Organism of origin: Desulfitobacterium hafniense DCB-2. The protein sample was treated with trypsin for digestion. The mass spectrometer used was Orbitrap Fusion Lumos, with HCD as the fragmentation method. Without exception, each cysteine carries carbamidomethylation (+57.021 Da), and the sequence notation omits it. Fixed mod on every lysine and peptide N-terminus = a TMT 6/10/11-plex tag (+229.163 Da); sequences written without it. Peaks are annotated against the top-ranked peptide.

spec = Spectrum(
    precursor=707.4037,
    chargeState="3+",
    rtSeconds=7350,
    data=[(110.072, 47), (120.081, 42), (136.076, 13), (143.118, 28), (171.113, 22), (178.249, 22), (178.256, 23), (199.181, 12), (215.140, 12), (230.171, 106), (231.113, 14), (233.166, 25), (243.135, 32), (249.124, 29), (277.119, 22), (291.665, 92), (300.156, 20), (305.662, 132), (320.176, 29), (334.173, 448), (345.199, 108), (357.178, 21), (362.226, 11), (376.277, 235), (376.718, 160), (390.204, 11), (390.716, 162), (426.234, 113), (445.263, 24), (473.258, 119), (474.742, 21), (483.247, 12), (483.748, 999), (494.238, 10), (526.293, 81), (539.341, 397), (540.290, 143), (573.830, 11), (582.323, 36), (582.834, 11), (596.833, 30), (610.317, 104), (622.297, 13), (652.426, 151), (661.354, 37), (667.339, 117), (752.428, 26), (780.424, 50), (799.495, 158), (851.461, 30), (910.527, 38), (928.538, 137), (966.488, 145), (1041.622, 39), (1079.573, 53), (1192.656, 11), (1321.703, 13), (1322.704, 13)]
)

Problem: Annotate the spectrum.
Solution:
mz,ion
376.277,y1 +K
539.341,y2 +Y
652.426,y3 +L
799.495,y4 +F
928.538,y5 +E
1041.622,y6 +I
345.199,b1 +D
473.258,b2 +Q
610.317,b3 +H
305.662,b3²⁺
667.339,b4 +G
334.173,b4²⁺
780.424,b5 +I
390.716,b5²⁺
851.461,b6 +A
426.234,b6²⁺
966.488,b7 +D
483.748,b7²⁺
1079.573,b8 +L
540.290,b8²⁺
1192.656,b9 +I
596.833,b9²⁺
1321.703,b10 +E
661.354,b10²⁺
910.527,y5-H2O
474.742,b7-H2O²⁺
445.263,a2
582.323,a3
752.428,a5
143.118,int(GI-CO)
171.113,int(GI)
215.140,int(IE-CO)
243.135,int(IE)
249.124,int(EF-CO)
277.119,int(EF)
300.156,int(IAD)
357.178,int(GIAD)
390.204,int(IEF)
110.072,immonium H
120.081,immonium F
136.076,immonium Y
230.171,cleaved tag
1322.704,b10 13C

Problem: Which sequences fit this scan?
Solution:
1. DQHGIADLIEFLYK (0.99)

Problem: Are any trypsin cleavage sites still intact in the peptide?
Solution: There are none.

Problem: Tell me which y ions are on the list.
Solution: y1, y2, y3, y4, y5 and y6.

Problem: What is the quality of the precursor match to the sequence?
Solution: Since the calculated m/z is 707.3979, the error works out to +8.2 ppm.

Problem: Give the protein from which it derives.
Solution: Cysteine-rich domain-containing protein (Dhaf_2911, B8FYL1), residues 322 to 335.